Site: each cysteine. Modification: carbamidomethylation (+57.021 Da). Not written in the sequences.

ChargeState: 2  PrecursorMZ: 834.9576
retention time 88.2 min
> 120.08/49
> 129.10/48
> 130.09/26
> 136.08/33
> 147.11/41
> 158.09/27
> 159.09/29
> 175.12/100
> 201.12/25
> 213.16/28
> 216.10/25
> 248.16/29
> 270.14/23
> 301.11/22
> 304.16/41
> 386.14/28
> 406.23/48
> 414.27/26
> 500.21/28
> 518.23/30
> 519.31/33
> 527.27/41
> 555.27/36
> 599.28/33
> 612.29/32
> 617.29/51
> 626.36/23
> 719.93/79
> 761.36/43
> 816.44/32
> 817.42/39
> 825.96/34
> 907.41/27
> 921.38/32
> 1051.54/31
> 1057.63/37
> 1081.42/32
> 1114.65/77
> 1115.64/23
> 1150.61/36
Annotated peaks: 147.11 (y1), 248.16 (y2), 406.23 (y4), 519.31 (y5), 1057.63 (y11), 1114.65 (y12), 626.36 (y13++), 304.16 (b3), 555.27 (b5), 612.29 (b6), 1051.54 (b11), 1150.61 (b12), 130.09 (y1-NH3), 129.10 (a2), 527.27 (a5), 825.96 (prec-H2O++), 213.16 (VI internal), 120.08 (imm. F)
Suggested sequence: VGFNHGPLTAGVIGTTK
Chance of being right: 0.99
Modified residues: none | Formula: C75H121N21O22 | Theoretical neutral mass: 1667.8995 Da | Precursor error: +0.7 ppm | From protein: Adenylate cyclase type 9 (Adcy9, P51830) | Protein positions: 1165-1181 | Stretches of unproven order: V1-F3, P7-G11, G14-T15

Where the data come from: Organism(s): Mus musculus. Experimental condition: genotype: wild type. The proteins underwent trypsin digestion. The spectra come from Q Exactive Plus, and fragmentation was by HCD.